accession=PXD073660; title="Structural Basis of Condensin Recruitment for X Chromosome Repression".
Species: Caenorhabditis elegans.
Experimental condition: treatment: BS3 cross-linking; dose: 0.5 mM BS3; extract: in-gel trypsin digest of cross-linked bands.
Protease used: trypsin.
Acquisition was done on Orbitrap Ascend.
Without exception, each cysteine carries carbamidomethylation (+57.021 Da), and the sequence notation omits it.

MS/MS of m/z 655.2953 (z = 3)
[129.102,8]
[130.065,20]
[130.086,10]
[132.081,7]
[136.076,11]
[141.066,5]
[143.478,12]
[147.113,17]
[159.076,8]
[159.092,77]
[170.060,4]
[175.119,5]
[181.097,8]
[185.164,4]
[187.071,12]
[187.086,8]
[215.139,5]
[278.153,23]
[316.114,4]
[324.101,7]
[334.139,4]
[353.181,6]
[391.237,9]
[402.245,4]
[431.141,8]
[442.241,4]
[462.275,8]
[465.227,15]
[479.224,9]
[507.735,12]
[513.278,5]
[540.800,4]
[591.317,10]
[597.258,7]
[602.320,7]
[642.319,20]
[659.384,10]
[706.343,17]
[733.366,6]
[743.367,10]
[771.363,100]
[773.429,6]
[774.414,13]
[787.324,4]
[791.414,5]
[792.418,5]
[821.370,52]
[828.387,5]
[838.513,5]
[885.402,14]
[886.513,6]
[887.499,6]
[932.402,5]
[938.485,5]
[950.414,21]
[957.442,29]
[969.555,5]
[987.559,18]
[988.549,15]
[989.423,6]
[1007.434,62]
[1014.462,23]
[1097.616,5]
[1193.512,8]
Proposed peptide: N(deam)GIRAEEWGEDDEAIMK
Certainty: 95%
Chemical formula: C82H126N22O32S | Calculated monoisotopic mass: 1962.8629 Da | Mass error: +0.6 ppm | Matched intensity: 69% | Cleavages seen: 13 of 16 | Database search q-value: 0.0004 | Protein match: Condensin complex subunit dpy-26 (dpy-26, G5EGE9) | Location: 501-517 | Organism: Caenorhabditis elegans | Order not fixed by the main ion series: N1-R4
Peak annotations:
m/z 771.363: b7
m/z 159.092: W immonium
m/z 1007.434: y9
m/z 821.370: y7
m/z 957.442: b8
m/z 278.153: y2
m/z 1014.462: b9
m/z 950.414: y8
m/z 642.319: b6
m/z 706.343: y6
m/z 147.113: y1
m/z 187.071: internal-GE
m/z 507.735: b9 2+
m/z 591.317: y5
m/z 743.367: a7
m/z 130.086: y1-NH3
m/z 391.237: y3
m/z 479.224: b8 2+
m/z 431.141: internal-DDEA
m/z 129.102: y1-H2O
m/z 462.275: y4
m/z 1193.512: y10
m/z 159.076: internal-GE-CO
m/z 597.258: y10 2+
m/z 989.423: y9-H2O
m/z 513.278: b5
m/z 932.402: y8-H2O
m/z 787.324: b14 2+
m/z 442.241: b4
m/z 316.114: internal-DEA